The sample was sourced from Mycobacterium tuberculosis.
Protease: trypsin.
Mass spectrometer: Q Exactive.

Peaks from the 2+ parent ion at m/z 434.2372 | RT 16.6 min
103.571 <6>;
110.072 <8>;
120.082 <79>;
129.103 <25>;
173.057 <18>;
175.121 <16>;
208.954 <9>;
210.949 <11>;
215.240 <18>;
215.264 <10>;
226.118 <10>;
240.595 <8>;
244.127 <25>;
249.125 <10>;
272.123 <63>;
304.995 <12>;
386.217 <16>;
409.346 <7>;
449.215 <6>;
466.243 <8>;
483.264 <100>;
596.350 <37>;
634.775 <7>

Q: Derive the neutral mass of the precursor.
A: 866.460 Da, i.e. (m/z − 1.00728) × 2.

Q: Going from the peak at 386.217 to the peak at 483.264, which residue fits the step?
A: A residue mass of 97.053, that of proline (P), matches the observed gap of 97.047.

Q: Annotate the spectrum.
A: 175.12 -> y1 +R | 386.22 -> y3 +PN | 483.26 -> y4 +P | 596.35 -> y5 +I | 173.06 -> b2 +DG | 272.12 -> b3 +V | 466.24 -> y4-17 | 244.13 -> a3

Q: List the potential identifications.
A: {"DGVIPPNR": "almost certain, 99%"}